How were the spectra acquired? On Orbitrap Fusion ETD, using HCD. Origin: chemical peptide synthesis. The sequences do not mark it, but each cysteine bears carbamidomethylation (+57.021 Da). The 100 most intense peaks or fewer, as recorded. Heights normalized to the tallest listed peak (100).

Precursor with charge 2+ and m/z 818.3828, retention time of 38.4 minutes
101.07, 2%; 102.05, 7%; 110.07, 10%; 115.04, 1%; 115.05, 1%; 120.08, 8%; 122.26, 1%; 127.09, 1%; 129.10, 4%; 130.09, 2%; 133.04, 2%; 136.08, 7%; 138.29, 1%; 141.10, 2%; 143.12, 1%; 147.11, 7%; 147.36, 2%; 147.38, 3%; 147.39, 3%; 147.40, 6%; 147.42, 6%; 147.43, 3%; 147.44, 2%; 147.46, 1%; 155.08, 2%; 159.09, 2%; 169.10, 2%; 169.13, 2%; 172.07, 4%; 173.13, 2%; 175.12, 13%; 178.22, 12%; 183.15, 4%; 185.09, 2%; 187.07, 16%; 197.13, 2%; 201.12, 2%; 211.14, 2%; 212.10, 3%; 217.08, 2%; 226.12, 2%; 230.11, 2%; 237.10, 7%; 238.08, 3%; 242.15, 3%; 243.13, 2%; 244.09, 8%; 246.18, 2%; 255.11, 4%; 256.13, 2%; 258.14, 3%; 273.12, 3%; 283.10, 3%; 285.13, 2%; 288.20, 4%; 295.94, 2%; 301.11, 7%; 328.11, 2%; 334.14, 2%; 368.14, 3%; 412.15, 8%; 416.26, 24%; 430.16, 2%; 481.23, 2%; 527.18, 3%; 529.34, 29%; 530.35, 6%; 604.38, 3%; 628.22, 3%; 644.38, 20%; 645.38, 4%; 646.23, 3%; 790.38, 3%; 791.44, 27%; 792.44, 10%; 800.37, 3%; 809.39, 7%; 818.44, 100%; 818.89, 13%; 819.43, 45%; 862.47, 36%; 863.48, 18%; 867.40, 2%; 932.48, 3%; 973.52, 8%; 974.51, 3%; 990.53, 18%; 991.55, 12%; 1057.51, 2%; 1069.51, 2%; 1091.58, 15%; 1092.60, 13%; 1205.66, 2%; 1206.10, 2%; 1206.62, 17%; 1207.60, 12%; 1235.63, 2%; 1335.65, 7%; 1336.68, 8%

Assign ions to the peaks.
175.12	y1+
288.20	y2+
416.26	y4+
529.34	y5+
644.38	y6+
791.44	y7+
862.47	y8+
990.53	y9+
1091.58	y10+
1206.62	y11+
1335.65	y12+
115.05	b2+
172.07	b3+
301.11	b4+
430.16	b5+
646.23	b7+
973.52	y9-NH3+
283.10	b4-H2O+
412.15	b5-H2O+
527.18	b6-H2O+
628.22	b7-H2O+
273.12	a4+
809.39	parent-H2O++
187.07	internal GE
212.10	internal TQ-H2O
217.08	internal DT
230.11	internal TQ
242.15	internal IGA
244.09	internal GGE
334.14	internal AFD
101.07	Q immonium
102.05	E immonium
120.08	F immonium
530.35	y5+ iso1
645.38	y6+ iso1
792.44	y7+ iso1
863.48	y8+ iso1
974.51	y9-NH3+ iso1
991.55	y9+ iso1
1092.60	y10+ iso1
1207.60	y11+ iso1

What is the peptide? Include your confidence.
GGGEEDTQAFDIGALR (prob. 99%)